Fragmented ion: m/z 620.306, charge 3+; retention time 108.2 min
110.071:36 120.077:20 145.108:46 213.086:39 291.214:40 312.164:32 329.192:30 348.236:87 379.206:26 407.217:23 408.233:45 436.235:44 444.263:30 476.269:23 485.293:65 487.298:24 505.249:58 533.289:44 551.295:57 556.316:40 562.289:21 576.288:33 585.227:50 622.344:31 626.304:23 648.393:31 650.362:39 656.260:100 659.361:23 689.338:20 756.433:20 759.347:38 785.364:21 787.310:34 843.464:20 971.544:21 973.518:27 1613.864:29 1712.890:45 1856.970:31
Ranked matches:
#1 (itraq4)-AGYC(mmts)AMVPDLYHGK(itraq4)	almost certain
Modifications: an iTRAQ 4-plex tag on the N-terminus, methylthio (MMTS) blocking on C4 and an iTRAQ 4-plex tag on K14 | Elemental formula: C77[13C]6H127N19[15N]2O21S3 | Explained intensity: 41% | Backbone bonds with an ion: 8 of 13 | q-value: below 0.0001 | Organism: Acidithiobacillus ferrooxidans
Peak labels: 110.071 immonium H | 145.108 tag ion | 291.214 y1 | 348.236 y2 | 408.233 a3 | 436.235 b3 | 485.293 y3 | 585.227 b4 | 656.260 b5 | 785.364 y12-NH3++ | 787.310 b6 | 973.518 y7

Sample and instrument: The sample originates from Acidithiobacillus ferrooxidans ATCC 53993. Experimental condition: strain: ATCC 53993; material: cells; itraq mix: control (114), adapted to 100 mM CdSO4 (115), 60 min shock in 75 mM CdSO4 (116). Protease: trypsin. The spectra were recorded on TripleTOF 5600.